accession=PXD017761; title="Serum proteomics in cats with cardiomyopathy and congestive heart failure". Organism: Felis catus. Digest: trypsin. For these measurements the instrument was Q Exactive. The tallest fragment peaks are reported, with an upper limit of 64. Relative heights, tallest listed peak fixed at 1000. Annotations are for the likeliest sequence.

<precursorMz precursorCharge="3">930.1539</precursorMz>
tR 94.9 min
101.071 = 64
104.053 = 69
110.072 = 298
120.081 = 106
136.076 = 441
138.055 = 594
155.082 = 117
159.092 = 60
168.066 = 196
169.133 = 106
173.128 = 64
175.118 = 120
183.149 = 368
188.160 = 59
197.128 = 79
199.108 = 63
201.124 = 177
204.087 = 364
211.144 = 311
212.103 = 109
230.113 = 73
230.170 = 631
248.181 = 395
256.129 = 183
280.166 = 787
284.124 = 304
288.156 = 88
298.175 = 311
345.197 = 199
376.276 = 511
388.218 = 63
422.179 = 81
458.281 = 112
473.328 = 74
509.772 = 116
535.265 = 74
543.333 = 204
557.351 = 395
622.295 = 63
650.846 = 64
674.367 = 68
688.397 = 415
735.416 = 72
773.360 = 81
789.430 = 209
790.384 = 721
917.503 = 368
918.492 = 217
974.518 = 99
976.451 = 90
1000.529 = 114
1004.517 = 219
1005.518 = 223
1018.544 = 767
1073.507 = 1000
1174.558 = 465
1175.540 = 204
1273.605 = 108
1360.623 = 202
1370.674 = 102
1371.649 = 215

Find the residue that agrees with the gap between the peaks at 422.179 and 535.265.
The peaks are 113.086 apart, matching leucine or isoleucine (L/I) with residue mass 113.084.

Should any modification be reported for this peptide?
Yes. The peptide carries the following: a TMT 6/10/11-plex tag on the N-terminus and carbamidomethylation on C23.

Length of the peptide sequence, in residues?
It contains 24 residues.

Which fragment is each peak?
175.118: y1 +R
422.179: y3 +SC(cam)
535.265: y4 +I
622.295: y5 +S
790.384: y7 +PA
976.451: y9 +GE
1073.507: y10 +P
1174.558: y11 +T
1273.605: y12 +V
345.197: b1 +(tmt)-D
458.281: b2 +I
557.351: b3 +V
688.397: b4 +M
789.430: b5 +T
917.503: b6 +Q
1018.544: b7 +T
773.360: y7-NH3
256.129: internal TPG
280.166: internal PLS-H2O
284.124: internal PGE
288.156: internal SLS
298.175: internal PLS
101.071: Q immonium
104.053: M immonium
230.170: cleaved tag

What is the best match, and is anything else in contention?
(tmt)-DIVMTQTPLSLSVTPGEPASISC(cam)R
Confidence: 99%

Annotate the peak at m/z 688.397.
You are looking at b4 at m/z 688.397, which corresponds to the first 4 residues (DIVM), charge 1+.

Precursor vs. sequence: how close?
Referenced to the computed m/z of 930.1523, the error is +1.8 ppm.

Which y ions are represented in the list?
y1, y3, y4, y5, y7, y9, y10, y11 and y12.